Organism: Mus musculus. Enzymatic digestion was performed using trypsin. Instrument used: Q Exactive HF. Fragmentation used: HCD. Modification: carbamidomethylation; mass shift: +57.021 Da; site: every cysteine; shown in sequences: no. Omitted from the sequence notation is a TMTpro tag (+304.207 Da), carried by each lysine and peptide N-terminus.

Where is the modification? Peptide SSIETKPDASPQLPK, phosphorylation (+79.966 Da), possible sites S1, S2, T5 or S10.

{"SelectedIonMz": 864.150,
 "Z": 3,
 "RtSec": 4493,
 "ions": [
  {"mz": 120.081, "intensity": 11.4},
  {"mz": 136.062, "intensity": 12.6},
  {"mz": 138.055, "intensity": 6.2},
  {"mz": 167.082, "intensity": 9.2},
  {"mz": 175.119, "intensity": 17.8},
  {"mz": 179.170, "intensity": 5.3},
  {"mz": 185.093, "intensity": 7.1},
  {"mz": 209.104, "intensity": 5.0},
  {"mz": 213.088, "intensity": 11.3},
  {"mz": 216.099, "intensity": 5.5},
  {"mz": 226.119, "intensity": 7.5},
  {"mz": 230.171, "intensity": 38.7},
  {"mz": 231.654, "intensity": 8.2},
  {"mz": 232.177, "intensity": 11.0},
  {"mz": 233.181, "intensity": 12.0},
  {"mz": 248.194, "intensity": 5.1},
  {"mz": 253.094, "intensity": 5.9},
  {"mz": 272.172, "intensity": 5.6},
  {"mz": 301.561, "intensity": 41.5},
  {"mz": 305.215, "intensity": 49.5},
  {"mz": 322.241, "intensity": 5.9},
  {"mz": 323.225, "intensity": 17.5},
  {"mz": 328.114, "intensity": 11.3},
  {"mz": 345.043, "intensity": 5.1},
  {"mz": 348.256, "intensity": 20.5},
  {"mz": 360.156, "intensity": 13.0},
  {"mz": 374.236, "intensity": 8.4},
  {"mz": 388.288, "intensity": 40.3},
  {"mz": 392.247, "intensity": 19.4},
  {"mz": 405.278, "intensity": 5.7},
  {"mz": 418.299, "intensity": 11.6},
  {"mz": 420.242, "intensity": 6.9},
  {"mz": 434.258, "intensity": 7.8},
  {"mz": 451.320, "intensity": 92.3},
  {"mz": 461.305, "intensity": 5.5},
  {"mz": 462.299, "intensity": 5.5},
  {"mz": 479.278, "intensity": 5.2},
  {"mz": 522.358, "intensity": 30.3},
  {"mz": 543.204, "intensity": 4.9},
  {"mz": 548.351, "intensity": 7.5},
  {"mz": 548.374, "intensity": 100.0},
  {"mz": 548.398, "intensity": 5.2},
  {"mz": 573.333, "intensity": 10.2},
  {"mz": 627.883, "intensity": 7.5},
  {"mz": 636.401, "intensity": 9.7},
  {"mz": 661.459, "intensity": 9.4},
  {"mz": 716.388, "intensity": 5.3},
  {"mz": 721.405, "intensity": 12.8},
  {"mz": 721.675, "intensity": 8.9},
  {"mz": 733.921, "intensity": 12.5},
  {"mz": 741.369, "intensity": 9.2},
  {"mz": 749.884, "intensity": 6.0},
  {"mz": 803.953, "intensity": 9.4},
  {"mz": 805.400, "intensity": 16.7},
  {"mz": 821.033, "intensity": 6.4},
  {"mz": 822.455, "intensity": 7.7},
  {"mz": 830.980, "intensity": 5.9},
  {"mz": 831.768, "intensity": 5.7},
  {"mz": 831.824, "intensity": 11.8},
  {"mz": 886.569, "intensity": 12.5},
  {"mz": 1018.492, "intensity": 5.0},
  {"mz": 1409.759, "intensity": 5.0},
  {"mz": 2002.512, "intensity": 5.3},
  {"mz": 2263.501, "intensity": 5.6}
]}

site: S10 | peptide: SSIETKPDAS(+79.97)PQLPK. S10 fits b6++ at 627.883, b8++ at 733.921 and b5 at 822.455; the alternative, T5, fails to. Judged by b4 at 721.405, b8++ at 733.921 and b5 at 822.455, the fit is to S10 and not to S2. With the modification on S10 there is a fit to b1 at 392.247, b4 at 721.405 and b8++ at 733.921; with it on S1 there is not.

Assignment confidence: 99%
Fragment matches: 305.215 -> intact tag; 392.247 -> b1; 451.320 -> y1; 479.278 -> b2; 548.374 -> y2; 627.883 -> b6++; 661.459 -> y3; 721.405 -> b4; 733.921 -> b8++; 803.953 -> b10-H3PO4++; 822.455 -> b5; 886.569 -> y5